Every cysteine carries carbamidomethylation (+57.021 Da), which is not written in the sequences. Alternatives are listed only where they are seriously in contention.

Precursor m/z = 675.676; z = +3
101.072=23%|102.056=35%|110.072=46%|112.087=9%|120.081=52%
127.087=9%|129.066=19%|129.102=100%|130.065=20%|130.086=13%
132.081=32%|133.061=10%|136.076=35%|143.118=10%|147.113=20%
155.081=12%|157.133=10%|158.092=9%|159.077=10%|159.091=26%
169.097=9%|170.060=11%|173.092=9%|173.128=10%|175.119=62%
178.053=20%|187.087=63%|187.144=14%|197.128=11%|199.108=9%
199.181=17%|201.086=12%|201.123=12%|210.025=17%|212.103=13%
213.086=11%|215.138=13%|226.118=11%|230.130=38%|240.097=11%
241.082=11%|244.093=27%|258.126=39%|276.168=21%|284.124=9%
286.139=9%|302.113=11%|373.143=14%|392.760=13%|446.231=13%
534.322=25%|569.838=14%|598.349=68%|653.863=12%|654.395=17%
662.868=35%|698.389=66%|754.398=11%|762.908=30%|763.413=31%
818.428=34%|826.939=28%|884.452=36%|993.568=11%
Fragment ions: y1 at 175.12, y7(2+) at 392.76, y10(2+) at 534.32, y11(2+) at 569.84, y12(2+) at 598.35, y13(2+) at 662.87, y14(2+) at 698.39, y15(2+) at 762.91, y16(2+) at 826.94, y17(2+) at 884.45, b2 at 258.13, y1-17 at 158.09, y13-18(2+) at 653.86, y15-17(2+) at 754.40, y16-17(2+) at 818.43, a2 at 230.13, int(AGP) at 226.12, int(GPE) at 284.12, imm. Q at 101.07, imm. E at 102.06, imm. R-17 at 112.09, imm. W at 159.09, y15(2+) 13C at 763.41
Rank 1: AWDQEAEGAGPELGLRVAR (0.99)
Modified residues: none; Calculated monoisotopic mass: 2024.0076 Da; Matched intensity: 46%; Bond coverage: 10 of 18; Species: Homo sapiens; Neutral mass: 2024.006 Da; Order taken from the database: A1-W2, G10-E12, L13-A18

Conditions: The sample was sourced from Homo sapiens. The sample: material: peripheral blood mononuclear cells; treatment: inflammatory stimulation; extract: cytoplasmic protein fraction; method: Q Exactive, shotgun LC-MS/MS. Proteins were subjected to digestion with trypsin. For these spectra the fragmentation method was HCD.